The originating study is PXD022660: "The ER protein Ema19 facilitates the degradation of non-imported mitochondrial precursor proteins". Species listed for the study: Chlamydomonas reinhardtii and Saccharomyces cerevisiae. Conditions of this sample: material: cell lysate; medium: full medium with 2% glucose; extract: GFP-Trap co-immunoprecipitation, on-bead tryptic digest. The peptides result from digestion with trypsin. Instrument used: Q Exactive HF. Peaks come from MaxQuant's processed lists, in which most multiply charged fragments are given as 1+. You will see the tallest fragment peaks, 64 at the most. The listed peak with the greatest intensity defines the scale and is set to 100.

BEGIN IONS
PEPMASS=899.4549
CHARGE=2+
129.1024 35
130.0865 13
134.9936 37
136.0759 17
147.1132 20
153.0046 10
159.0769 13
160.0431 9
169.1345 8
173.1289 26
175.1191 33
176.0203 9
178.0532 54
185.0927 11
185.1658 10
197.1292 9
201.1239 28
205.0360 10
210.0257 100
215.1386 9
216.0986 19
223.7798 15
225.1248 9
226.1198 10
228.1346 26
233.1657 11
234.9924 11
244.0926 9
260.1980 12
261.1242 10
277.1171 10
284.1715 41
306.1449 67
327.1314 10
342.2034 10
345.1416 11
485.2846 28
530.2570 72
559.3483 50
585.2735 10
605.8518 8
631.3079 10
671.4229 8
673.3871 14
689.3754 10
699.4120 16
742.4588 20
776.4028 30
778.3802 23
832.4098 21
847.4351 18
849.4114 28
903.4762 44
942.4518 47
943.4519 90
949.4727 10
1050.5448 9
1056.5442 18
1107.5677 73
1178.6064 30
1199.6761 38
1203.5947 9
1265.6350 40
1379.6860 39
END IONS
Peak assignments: y1 +K at 147.11 | y2 +I at 260.20 | y5 +PTT at 559.35 | y6 +N at 673.39 | y8 +TE at 903.48 | y9 +F at 1050.54 | y10 +G at 1107.57 | y11 +A at 1178.61 | y12 +S at 1265.64 | y13 +N at 1379.69 | b2 +TG at 159.08 | b3 +F at 306.14 | y1-H2O at 129.10 | y1-NH3 at 130.09 | internal-SAG at 216.10 | internal-TEN-H2O at 327.13 | internal-TEN at 345.14
Peptide: TGFLNSAGFTENPTTIK
Estimated confidence: 99%
Modifications: none; Chemical formula: C80H124N20O27; Mass error: +0.4 ppm; Intensity explained: 32%; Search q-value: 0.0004; From protein: Protein ZRG17 (ZRG17, P53735); Location: 512-528; Species: Saccharomyces cerevisiae; Residues the ladder does not order: T1-G2, T10-E11, P13-T15